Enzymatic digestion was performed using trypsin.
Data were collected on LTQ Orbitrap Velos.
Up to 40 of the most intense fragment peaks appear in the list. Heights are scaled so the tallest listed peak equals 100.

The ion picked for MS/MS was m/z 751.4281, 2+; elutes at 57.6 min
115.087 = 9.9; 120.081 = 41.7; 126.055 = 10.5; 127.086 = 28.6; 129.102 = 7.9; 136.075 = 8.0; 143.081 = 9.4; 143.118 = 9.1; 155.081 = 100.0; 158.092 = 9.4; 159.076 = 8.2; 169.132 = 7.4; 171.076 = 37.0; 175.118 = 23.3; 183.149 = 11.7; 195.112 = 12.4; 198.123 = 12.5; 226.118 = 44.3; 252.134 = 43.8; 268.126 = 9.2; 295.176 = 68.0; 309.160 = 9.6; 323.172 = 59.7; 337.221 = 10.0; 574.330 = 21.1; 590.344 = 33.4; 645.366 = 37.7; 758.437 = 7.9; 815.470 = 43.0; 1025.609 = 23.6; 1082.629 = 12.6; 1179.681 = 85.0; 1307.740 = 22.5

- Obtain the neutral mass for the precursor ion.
  1500.842 Da [(m/z − 1.00728) × 2].

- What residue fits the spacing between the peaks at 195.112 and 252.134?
  The gap equals 57.022 and corresponds to glycine (G), which has a residue mass of 57.021.

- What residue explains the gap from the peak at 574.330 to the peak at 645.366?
  Delta = 71.036; match: alanine (A) (residue mass 71.037).

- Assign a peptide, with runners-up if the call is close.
  1) PPGAPGPLGIAGITGAR - 99%

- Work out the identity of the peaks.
  y1 = 175.118 | y6 = 574.330 | y7 = 645.366 | y9 = 815.470 | y11 = 1025.609 | y12 = 1082.629 | y13 = 1179.681 | y13²⁺ = 590.344 | y15 = 1307.740 | b2 = 195.112 | b3 = 252.134 | b4 = 323.172 | y1-NH3 = 158.092 | a4 = 295.176 | PG-CO internal = 127.086 | PG internal = 155.081 | TG internal = 159.076 | PGA internal = 226.118